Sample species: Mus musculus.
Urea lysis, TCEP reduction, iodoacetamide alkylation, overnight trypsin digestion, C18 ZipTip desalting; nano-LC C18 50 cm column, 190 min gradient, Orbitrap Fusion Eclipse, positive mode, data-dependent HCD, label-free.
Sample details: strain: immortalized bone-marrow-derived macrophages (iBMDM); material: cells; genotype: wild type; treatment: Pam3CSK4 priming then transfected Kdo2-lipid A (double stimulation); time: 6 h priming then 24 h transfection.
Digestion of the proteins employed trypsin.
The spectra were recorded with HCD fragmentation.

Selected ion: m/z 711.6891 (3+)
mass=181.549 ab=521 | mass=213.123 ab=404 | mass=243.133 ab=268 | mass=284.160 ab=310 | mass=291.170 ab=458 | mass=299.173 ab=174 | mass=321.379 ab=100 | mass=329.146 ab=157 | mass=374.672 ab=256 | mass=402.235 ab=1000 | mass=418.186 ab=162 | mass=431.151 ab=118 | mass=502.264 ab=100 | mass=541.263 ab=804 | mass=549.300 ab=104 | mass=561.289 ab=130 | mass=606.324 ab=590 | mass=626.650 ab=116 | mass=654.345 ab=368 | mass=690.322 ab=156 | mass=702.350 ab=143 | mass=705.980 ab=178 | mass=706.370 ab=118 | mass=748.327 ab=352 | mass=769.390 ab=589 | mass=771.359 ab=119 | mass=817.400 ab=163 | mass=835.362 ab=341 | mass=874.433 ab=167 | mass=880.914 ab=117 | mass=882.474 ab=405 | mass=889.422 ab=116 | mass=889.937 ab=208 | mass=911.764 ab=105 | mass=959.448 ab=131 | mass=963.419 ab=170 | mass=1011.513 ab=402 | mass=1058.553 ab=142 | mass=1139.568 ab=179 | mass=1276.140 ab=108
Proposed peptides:
1) ELIPQYLAELQSPEEM(+15.99)AR, fairly confident
PTMs: oxidation on M16; Formula: C93H149N23O32S; Monoisotopic mass: 2132.0460 Da; Precursor error: -0.2 ppm; Backbone bonds with an ion: 5 of 17; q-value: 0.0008; Measured neutral mass: 2132.045 Da
Ions assigned: b2 at 243.133, y6^2 at 374.672, y7^2 at 418.186, y6 at 748.327, y7-CH4SO at 771.359, y7 at 835.362, y15-NH3^2 at 880.914, y15^2 at 889.422, y8 at 963.419